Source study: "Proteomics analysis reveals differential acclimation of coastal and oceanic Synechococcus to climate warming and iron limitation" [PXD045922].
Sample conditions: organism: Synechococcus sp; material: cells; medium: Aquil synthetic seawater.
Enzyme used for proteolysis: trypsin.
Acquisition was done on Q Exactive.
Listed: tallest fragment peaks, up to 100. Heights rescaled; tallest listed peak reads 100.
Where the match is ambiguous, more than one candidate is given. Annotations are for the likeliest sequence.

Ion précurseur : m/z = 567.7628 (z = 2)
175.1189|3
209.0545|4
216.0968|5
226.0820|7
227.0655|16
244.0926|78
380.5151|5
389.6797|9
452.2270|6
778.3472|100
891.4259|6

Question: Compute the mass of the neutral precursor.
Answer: The calculation (m/z − 1.00728) × 2 returns 1133.511 Da.

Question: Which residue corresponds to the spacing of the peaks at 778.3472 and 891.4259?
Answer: The gap comes to 113.0787. The residue that fits is leucine or isoleucine (L/I), residue mass 113.0841.

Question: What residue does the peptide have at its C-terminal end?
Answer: The residue is arginine (R).

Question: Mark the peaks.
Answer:
y(1) 175.12
a(2) 216.10
b(2)-H2O 226.08
b(2)-NH3 227.07
b(2) 244.09
y(6)^2+ 389.68
y(3) 452.23
y(6) 778.35
y(7) 891.43

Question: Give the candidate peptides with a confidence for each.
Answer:
* DQLPNDNYR: 99%